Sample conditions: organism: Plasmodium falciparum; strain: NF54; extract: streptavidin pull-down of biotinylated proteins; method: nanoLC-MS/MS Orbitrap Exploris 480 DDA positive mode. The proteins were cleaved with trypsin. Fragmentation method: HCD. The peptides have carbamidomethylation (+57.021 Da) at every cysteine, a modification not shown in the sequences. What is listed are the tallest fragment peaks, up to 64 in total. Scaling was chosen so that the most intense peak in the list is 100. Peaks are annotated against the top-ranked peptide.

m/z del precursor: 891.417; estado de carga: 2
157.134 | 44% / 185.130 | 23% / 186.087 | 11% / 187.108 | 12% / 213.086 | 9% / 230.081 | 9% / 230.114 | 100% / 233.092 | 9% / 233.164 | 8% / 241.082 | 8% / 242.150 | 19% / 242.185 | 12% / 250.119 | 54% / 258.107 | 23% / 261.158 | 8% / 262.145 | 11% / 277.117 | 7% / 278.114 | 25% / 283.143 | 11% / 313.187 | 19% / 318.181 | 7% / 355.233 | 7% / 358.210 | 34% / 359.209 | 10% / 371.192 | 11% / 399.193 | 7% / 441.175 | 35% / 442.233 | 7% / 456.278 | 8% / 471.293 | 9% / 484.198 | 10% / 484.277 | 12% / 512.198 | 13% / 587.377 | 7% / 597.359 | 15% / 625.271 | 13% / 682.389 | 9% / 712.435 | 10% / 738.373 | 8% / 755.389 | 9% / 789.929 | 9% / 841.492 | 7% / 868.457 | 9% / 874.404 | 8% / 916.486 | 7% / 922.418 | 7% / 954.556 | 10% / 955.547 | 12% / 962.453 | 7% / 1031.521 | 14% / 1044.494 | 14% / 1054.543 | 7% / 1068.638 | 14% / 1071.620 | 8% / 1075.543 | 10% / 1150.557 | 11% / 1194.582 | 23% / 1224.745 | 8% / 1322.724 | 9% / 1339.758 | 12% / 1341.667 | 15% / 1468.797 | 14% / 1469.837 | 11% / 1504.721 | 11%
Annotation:
y5	587.377
y8 +DVD	916.486
y9 +N[Deamidated]	1031.521
y10 +Y	1194.582
y11 +F	1341.667
y12 +Y	1504.721
b2 +NY	278.114
b3 +Y	441.175
a2	250.119
Peptide call: NYYFYN[Deamidated]DVDVILDK 85%
Chemical formula: C84H116N16O27; Theoretical neutral mass: 1780.8196 Da; Cleavages seen: 6 of 13; Order not fixed by the main ion series: N1-Y2, D7-D9, V10-K14